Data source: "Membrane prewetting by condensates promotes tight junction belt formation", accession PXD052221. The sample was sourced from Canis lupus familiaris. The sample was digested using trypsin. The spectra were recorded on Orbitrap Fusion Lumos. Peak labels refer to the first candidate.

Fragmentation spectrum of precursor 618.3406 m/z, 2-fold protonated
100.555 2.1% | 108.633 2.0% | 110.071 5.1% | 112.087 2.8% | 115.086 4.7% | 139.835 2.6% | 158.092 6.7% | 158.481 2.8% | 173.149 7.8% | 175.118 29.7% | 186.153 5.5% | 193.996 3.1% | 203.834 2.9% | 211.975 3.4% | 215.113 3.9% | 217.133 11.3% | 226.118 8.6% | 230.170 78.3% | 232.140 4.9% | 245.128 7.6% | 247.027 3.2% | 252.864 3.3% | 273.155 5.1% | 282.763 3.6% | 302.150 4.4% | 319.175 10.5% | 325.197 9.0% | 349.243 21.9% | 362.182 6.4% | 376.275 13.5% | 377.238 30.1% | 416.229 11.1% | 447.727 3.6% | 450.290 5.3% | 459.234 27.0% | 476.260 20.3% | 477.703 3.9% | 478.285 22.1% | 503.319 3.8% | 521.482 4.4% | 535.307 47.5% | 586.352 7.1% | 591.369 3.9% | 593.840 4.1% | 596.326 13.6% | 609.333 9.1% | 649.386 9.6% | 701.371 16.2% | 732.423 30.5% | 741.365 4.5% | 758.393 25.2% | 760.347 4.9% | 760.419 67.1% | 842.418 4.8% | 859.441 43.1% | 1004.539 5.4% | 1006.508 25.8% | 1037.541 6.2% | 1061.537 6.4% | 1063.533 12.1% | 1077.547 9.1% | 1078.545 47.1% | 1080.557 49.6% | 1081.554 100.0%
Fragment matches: 112.087 (imm R-NH3) | 158.092 (y1-NH3+) | 175.118 (y1+) | 215.113 (y2-NH3+) | 217.133 (int(PF-CO)) | 226.118 (int(PQ)) | 230.170 (whole tag) | 232.140 (y2+) | 245.128 (int(PF)) | 302.150 (int(PFG)) | 349.243 (a1+) | 362.182 (y3-NH3+) | 377.238 (b1+) | 450.290 (a2+) | 459.234 (y4-NH3+) | 476.260 (y4+) | 478.285 (b2+) | 535.307 (b3+) | 609.333 (p-H2O++) | 701.371 (y6+) | 732.423 (a5+) | 741.365 (y7-NH3+) | 758.393 (y7+) | 760.419 (b5+) | 842.418 (y8-NH3+) | 859.441 (y8+) | 1004.539 (b7+)
Ranking:
1. (tmt)-FTGPQPFGR (confidence 99%)
Share of listed intensity explained: 57%; Backbone bonds with an ion: 6 of 8; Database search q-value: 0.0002; Stretches of unproven order: P4-Q5, P6-F7